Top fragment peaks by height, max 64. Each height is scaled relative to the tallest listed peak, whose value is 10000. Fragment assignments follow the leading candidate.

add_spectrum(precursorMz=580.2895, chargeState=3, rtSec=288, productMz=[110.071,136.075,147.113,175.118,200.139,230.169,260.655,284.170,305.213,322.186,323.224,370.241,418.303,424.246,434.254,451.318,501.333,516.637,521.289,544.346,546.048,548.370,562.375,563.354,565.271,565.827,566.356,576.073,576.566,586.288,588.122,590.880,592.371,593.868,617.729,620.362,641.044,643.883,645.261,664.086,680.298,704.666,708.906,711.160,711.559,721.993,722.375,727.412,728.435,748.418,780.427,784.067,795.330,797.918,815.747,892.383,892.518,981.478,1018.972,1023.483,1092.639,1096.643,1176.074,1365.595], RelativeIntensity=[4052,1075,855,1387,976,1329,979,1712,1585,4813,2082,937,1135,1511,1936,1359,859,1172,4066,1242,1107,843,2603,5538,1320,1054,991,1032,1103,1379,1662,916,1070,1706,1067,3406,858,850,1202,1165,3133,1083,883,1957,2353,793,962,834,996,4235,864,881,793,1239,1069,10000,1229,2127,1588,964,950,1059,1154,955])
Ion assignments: 175.118: y1 | 305.213: tag ion | 322.186: y2 | 434.254: b1 | 521.289: b2 | 565.271: y4 | 592.371: a3 | 620.362: b3 | 680.298: y5 | 748.418: b4 | 795.330: y6 | 892.383: y7
Call: (tmtpro)-ESVQVPDDQDFR
Est. probability: 0.99
Alternative assignments: none
Theoretical neutral mass: 1737.8494 Da
Precursor mass error: -1.6 ppm
Matched intensity: 35%
Backbone bonds with an ion: 10 of 11
Organism: Homo sapiens

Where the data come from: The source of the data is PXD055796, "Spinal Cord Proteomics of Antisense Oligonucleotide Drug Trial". Sample species: Homo sapiens. Recorded for this sample: run type: fraction series; material: spinal cord tissue; extract: high-pH reversed-phase peptide fraction; fraction: 28. Digestion of the proteins employed trypsin. Mass spectrometer Orbitrap Astral, fragmentation HCD.